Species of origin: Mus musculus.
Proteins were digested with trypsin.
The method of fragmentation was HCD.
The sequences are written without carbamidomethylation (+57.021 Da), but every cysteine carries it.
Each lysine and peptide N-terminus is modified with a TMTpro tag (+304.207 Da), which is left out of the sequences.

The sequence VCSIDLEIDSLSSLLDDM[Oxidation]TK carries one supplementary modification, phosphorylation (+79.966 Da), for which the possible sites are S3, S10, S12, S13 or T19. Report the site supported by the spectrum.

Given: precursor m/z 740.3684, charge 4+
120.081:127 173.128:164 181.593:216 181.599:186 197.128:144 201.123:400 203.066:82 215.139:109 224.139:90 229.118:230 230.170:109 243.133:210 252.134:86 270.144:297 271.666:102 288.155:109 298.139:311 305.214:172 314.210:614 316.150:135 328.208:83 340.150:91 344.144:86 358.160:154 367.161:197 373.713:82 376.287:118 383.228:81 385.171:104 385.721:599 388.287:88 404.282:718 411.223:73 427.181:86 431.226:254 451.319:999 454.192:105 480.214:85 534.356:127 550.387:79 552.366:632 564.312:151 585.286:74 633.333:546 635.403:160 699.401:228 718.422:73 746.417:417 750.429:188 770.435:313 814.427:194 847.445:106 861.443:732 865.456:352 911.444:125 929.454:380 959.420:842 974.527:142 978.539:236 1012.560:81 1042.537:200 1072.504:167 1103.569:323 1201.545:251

b5 at 959.420, b6 at 1072.504 and b7 at 1201.545 will fit S3 but will not fit S10. b5 at 959.420, b6 at 1072.504 and b7 at 1201.545 can be matched with the modification on S3, but not with it on S12. The observation of b5 at 959.420, b6 at 1072.504 and b7 at 1201.545 is consistent with S3 and inconsistent with S13. S3 is the site: VCS[Phospho]IDLEIDSLSSLLDDM[Oxidation]TK.

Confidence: almost certain, 99%
Fragment assignments:
ion	m/z
y1	451.319
b5	959.420
b5-98	861.443
b1	404.282
y2	552.366
b3-98	633.333
b4-98	746.417
int. SL	201.123
y5	929.454
y5-64	865.456
b7-98	1103.569
int. IDS-18	298.139
int. SLS-18	270.144
b7	1201.545
y6-64	978.539
int. ID	229.118
y3	699.401
int. LE	243.133
y6	1042.537
y4	814.427
y4-64	750.429
whole tag	305.214
b6	1072.504
int. SL-28	173.128
y3-64	635.403
int. DLE	358.160
b2	564.312
b6-98	974.527
int. IDS	316.150
y2-18	534.356
y5-18	911.444
a1	376.287
int. SLS	288.155
int. LE-28	215.139
int. DLE-18	340.150
int. LDD	344.144
int. DS	203.066